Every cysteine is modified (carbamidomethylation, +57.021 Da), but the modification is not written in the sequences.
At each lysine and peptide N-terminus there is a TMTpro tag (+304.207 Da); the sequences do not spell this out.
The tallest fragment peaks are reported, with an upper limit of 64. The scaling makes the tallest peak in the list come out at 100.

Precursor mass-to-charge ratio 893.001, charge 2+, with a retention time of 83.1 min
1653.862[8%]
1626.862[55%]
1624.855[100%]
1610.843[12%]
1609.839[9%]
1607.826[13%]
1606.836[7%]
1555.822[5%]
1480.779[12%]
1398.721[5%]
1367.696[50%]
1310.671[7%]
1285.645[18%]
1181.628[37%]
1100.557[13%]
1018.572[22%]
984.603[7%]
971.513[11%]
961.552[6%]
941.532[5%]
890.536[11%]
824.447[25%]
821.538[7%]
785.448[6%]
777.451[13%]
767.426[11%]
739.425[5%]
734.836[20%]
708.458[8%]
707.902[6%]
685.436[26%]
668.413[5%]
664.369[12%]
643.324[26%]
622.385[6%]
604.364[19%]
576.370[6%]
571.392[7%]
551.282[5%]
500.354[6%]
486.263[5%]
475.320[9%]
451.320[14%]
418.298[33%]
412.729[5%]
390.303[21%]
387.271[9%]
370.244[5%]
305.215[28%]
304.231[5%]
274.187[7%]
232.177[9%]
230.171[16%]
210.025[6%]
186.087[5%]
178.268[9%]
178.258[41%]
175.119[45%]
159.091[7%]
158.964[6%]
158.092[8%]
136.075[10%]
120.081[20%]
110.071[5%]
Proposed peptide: LGEYGFQ[+0.9840]NAILVR (prob. 0.80); or LGEYGFQ[+0.9840]NALIVR (prob. 0.15)
The I/L forms fit the peaks equally well.
Assignments under the best match: 120.081 [imm(F)]; 136.075 [imm(Y)]; 158.092 [y1-NH3]; 175.119 [y1]; 186.087 [internal NA]; 274.187 [y2]; 305.215 [intact tag]; 370.244 [y3-NH3]; 387.271 [y3]; 390.303 [a1]; 418.298 [b1]; 475.320 [b2]; 500.354 [y4]; 571.392 [y5]; 576.370 [a3]; 604.364 [b3]; 668.413 [y6-NH3]; 685.436 [y6]; 767.426 [b4]; 824.447 [b5]; 961.552 [y8]; 971.513 [b6]; 1018.572 [y9]; 1100.557 [b7]; 1181.628 [y10]; 1285.645 [b9]; 1310.671 [y11]; 1367.696 [y12]; 1398.721 [b10]

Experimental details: The sample comes from Mus musculus. The sample: material: heart. Protein cleavage by trypsin. The measurements used Orbitrap Fusion Lumos as the mass spectrometer and HCD for fragmentation.